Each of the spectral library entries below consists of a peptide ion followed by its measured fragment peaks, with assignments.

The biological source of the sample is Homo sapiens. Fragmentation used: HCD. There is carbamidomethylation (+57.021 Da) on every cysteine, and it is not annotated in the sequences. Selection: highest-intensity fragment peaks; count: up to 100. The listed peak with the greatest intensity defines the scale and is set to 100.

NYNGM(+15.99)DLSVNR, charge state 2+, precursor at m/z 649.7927
- Mz 110.072 Int 6.7
- Mz 111.324 Int 5.0
- Mz 120.081 Int 8.3
- Mz 129.066 Int 3.8
- Mz 129.102 Int 25.2
- Mz 130.086 Int 3.6
- Mz 136.076 Int 65.8 immonium Y
- Mz 142.060 Int 3.6
- Mz 146.060 Int 18.8
- Mz 152.071 Int 17.8
- Mz 155.081 Int 3.3
- Mz 158.092 Int 3.6 y1-NH3
- Mz 162.055 Int 5.1
- Mz 171.149 Int 16.3
- Mz 175.119 Int 41.0 y1
- Mz 188.070 Int 4.7
- Mz 191.082 Int 11.8
- Mz 199.144 Int 3.8
- Mz 199.180 Int 3.9
- Mz 201.124 Int 3.5 int LS
- Mz 205.096 Int 3.2
- Mz 212.104 Int 4.9
- Mz 213.087 Int 3.7
- Mz 215.136 Int 3.3
- Mz 226.082 Int 4.4
- Mz 232.060 Int 16.6
- Mz 233.058 Int 5.7
- Mz 233.091 Int 26.7
- Mz 240.098 Int 5.3
- Mz 247.071 Int 3.5
- Mz 249.087 Int 5.5
- Mz 250.119 Int 82.3 a2
- Mz 251.099 Int 3.9
- Mz 260.104 Int 4.4 b2-H2O
- Mz 261.087 Int 19.2 b2-NH3
- Mz 266.113 Int 39.0
- Mz 272.136 Int 20.6 y2-NH3
- Mz 275.065 Int 25.2
- Mz 276.098 Int 5.9
- Mz 277.081 Int 12.2
- Mz 278.113 Int 27.9 b2
- Mz 282.155 Int 16.8
- Mz 289.162 Int 33.9 y2
- Mz 292.091 Int 24.8
- Mz 299.182 Int 3.9
- Mz 304.161 Int 13.5
- Mz 313.025 Int 5.0
- Mz 332.293 Int 3.6
- Mz 357.121 Int 3.7
- Mz 358.101 Int 3.8
- Mz 371.206 Int 4.6 y3-NH3
- Mz 375.128 Int 6.8 b3-NH3
- Mz 376.679 Int 3.4
- Mz 379.202 Int 3.8
- Mz 388.230 Int 21.0 y3
- Mz 391.129 Int 3.8
- Mz 403.933 Int 3.3
- Mz 432.733 Int 5.4
- Mz 433.204 Int 8.0
- Mz 441.198 Int 7.3
- Mz 458.234 Int 6.6 y4-NH3
- Mz 463.280 Int 3.8
- Mz 475.262 Int 100.0 y4
- Mz 492.156 Int 4.8
- Mz 492.260 Int 7.6
- Mz 493.248 Int 3.4
- Mz 529.033 Int 4.0
- Mz 532.274 Int 12.7
- Mz 542.784 Int 17.7
- Mz 549.277 Int 16.5
- Mz 570.336 Int 5.4 y5-H2O
- Mz 571.316 Int 4.4 y5-NH3
- Mz 588.346 Int 73.8 y5
- Mz 612.366 Int 4.2
- Mz 640.362 Int 6.5
- Mz 641.331 Int 4.6
- Mz 645.355 Int 29.1
- Mz 646.329 Int 64.9
- Mz 685.355 Int 3.9
- Mz 703.375 Int 51.6 y6
- Mz 714.386 Int 7.5
- Mz 744.427 Int 18.1
- Mz 834.413 Int 5.2
- Mz 843.426 Int 29.9 y8-CH4SO
- Mz 845.468 Int 19.9
- Mz 850.411 Int 5.1 y7
- Mz 882.458 Int 6.8
- Mz 885.424 Int 16.7
- Mz 891.425 Int 29.3
- Mz 907.431 Int 23.4 y8
- Mz 940.455 Int 19.1
- Mz 957.468 Int 31.9 y9-CH4SO
- Mz 974.517 Int 20.7
- Mz 988.457 Int 17.9
- Mz 1005.473 Int 42.8
- Mz 1007.490 Int 5.4
- Mz 1021.472 Int 22.9 y9
- Mz 1102.573 Int 12.9
- Mz 1194.511 Int 6.8
- Mz 1195.507 Int 12.5
Match confidence: 99%

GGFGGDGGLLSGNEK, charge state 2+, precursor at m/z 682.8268
- Mz 120.075 Int 6.0
- Mz 120.081 Int 100.0 immonium F
- Mz 121.757 Int 4.5
- Mz 127.790 Int 5.1
- Mz 129.102 Int 7.2 y1-H2O
- Mz 136.076 Int 9.6
- Mz 161.848 Int 5.4
- Mz 226.084 Int 5.9
- Mz 232.064 Int 8.4
- Mz 239.096 Int 7.6
- Mz 262.118 Int 14.1 b3
- Mz 283.369 Int 6.5
- Mz 294.951 Int 14.4
- Mz 295.012 Int 8.1
- Mz 305.991 Int 46.3
- Mz 348.164 Int 8.6
- Mz 447.220 Int 14.5 y4
- Mz 534.254 Int 44.4 y5
- Mz 647.335 Int 47.2 y6
- Mz 700.301 Int 9.4 b9-H2O
- Mz 797.098 Int 9.0
- Mz 817.447 Int 17.8 y8
- Mz 862.899 Int 10.3
- Mz 874.457 Int 35.0 y9
- Mz 875.443 Int 10.3
- Mz 925.339 Int 10.4
- Mz 979.823 Int 8.9
- Mz 989.491 Int 32.5 y10
- Mz 1046.510 Int 38.5 y11
- Mz 1103.528 Int 60.2 y12
- Mz 1111.378 Int 9.0
Match confidence: 99%

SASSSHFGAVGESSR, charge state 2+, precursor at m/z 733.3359
- Mz 110.071 Int 14.1 immonium H
- Mz 111.531 Int 2.2
- Mz 131.082 Int 9.2 a2
- Mz 152.082 Int 1.8
- Mz 157.061 Int 1.5 int SS-H2O
- Mz 158.092 Int 1.5 y1-NH3
- Mz 159.076 Int 7.1 b2
- Mz 175.071 Int 1.5 int SS
- Mz 175.119 Int 8.9 y1
- Mz 180.075 Int 1.7
- Mz 197.103 Int 1.5 int SH-CO
- Mz 225.098 Int 8.0 int SH
- Mz 228.097 Int 3.7 b3-H2O
- Mz 231.122 Int 1.5
- Mz 246.108 Int 2.4 b3
- Mz 257.140 Int 2.0 int HF-CO
- Mz 262.151 Int 3.0 y2
- Mz 285.135 Int 8.5 int HF
- Mz 288.117 Int 2.0
- Mz 294.118 Int 2.2
- Mz 297.119 Int 2.9
- Mz 315.128 Int 2.2 b4-H2O
- Mz 339.127 Int 2.0
- Mz 349.182 Int 19.8 y3
- Mz 354.157 Int 2.1 int SHF-H2O
- Mz 372.164 Int 2.8 int SHF
- Mz 384.148 Int 2.2
- Mz 478.226 Int 3.5 y4
- Mz 494.201 Int 3.2
- Mz 511.224 Int 3.4
- Mz 521.209 Int 6.9
- Mz 523.755 Int 14.2 y10^2
- Mz 529.240 Int 16.4
- Mz 535.247 Int 33.8 y5
- Mz 539.219 Int 15.5 b6-H2O
- Mz 546.230 Int 2.8
- Mz 557.232 Int 14.6 b6
- Mz 567.269 Int 3.8 y11^2
- Mz 634.314 Int 17.8 y6
- Mz 654.301 Int 16.1 y13^2
- Mz 658.299 Int 2.5
- Mz 668.268 Int 3.1
- Mz 676.303 Int 11.6 a7
- Mz 686.289 Int 4.5 b7-H2O
- Mz 704.298 Int 12.9 b7
- Mz 705.347 Int 8.9 y7
- Mz 715.323 Int 2.7
- Mz 724.334 Int 7.4 parent-H2O^2
- Mz 735.446 Int 2.3
- Mz 744.362 Int 2.5 y8-H2O
- Mz 745.366 Int 2.5
- Mz 761.316 Int 2.2 b8
- Mz 762.372 Int 100.0 y8
- Mz 832.358 Int 3.4 b9
- Mz 892.409 Int 2.7 y9-NH3
- Mz 909.442 Int 87.5 y9
- Mz 931.422 Int 6.8 b10
- Mz 1046.494 Int 28.2 y10
- Mz 1133.537 Int 7.5 y11
Match confidence: 99%